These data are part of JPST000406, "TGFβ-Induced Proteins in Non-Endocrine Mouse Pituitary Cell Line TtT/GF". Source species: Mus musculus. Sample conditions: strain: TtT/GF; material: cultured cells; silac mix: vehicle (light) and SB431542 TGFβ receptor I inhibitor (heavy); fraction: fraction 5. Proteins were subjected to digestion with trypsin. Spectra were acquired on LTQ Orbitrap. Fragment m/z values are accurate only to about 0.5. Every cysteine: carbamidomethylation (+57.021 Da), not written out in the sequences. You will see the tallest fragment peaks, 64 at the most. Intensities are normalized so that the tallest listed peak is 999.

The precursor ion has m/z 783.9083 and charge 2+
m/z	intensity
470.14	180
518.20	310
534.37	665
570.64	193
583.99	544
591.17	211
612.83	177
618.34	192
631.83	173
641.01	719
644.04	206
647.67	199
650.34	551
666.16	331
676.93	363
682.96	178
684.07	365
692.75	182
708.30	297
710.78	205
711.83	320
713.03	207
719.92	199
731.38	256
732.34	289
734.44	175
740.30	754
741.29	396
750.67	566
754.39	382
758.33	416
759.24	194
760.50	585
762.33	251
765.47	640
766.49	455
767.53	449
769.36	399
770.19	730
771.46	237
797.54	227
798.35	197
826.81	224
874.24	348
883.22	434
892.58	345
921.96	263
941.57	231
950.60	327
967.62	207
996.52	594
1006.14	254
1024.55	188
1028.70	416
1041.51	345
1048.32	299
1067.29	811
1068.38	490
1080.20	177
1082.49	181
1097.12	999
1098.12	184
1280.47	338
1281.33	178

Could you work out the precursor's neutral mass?
1565.802 Da. Working: subtract the proton mass 1.00728 from the m/z, then multiply by 2.

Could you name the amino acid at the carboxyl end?
Arginine, written R.

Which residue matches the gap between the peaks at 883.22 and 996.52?
The two peaks differ by 113.30; this matches leucine or isoleucine (L/I), residue mass 113.08.

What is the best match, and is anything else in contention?
ASILWLIGENCER(+6) - 99%

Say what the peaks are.
470.14 = y3 | 583.99 = y4 | 684.07 = b6 | 770.19 = y6 | 883.22 = y7 | 996.52 = y8

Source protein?
AP-3 complex subunit beta-1 (Ap3b1, Q9Z1T1), residues 498 to 510.

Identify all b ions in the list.
b6.

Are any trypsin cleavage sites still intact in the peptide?
Count: 0.